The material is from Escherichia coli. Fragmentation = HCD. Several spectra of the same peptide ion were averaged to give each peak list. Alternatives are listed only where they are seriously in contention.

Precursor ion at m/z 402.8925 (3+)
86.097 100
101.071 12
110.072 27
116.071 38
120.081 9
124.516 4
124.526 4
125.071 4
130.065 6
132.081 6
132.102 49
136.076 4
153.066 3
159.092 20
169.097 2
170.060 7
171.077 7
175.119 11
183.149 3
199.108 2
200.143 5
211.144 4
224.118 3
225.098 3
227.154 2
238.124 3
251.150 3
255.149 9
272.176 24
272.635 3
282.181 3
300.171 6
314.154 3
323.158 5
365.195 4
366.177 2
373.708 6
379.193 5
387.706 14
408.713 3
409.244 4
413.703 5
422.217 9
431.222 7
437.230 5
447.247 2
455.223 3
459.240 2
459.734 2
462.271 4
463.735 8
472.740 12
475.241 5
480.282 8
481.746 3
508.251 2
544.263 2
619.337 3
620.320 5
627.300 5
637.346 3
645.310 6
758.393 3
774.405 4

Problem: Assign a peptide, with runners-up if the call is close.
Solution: WLHSLHSTLL (0.99)

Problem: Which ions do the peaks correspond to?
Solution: L/I immonium 86.097, H immonium 110.072, y1 132.102, W immonium 159.092, int(HS) 225.098, int(LH) 251.150, a2 272.176, b2 300.171, b6^2+ 387.706, b7-H2O^2+ 422.217, b7^2+ 431.222, b3 437.230, b8-H2O^2+ 472.740, int(HSLH) 475.241, b8^2+ 481.746, b5-H2O 619.337, b5 637.346, b6 774.405

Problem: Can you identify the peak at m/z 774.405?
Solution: m/z 774.405 = b6; the first 6 residues (WLHSLH), charge 1+.

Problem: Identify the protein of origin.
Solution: NADH-quinone oxidoreductase subunit G (nuoG, P33602), residues 651 to 660.

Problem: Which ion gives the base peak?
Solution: m/z 86.097 is identified as L/I immonium, representing the immonium ion of leucine or isoleucine.

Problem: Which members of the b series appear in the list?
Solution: b2, b3, b5, b6, b7 and b8.